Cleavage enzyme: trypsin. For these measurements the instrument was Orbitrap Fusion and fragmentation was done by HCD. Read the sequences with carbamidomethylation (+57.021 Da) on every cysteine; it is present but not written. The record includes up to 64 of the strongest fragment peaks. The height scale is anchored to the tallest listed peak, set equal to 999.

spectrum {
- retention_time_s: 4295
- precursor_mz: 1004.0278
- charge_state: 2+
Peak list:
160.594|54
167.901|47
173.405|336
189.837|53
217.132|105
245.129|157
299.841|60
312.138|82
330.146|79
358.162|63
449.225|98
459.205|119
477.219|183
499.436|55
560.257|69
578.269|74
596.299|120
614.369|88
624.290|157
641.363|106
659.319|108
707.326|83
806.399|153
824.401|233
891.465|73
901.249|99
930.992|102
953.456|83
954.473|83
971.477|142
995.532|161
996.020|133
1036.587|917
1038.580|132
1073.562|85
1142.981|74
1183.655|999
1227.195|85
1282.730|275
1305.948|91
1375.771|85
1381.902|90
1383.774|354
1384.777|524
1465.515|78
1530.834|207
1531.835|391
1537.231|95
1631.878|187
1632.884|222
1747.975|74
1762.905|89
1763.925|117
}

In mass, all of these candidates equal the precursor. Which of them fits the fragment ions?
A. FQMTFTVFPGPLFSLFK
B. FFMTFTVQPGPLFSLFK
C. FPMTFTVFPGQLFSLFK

Candidate C.

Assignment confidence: 99%
Assignments: 641.363 (y5), 1036.587 (y9), 1183.655 (y10), 1282.730 (y11), 1383.774 (y12), 1530.834 (y13), 1631.878 (y14), 1762.905 (y15), 245.129 (b2), 477.219 (b4), 624.290 (b5), 824.401 (b7), 971.477 (b8), 358.162 (b3-18), 459.205 (b4-18), 707.326 (b6-18), 806.399 (b7-18), 953.456 (b8-18), 217.132 (a2), 449.225 (a4), 995.532 (precursor-17(2+)), 578.269 (int. PMTFT), 1384.777 (y12 iso1), 1632.884 (y14 iso1)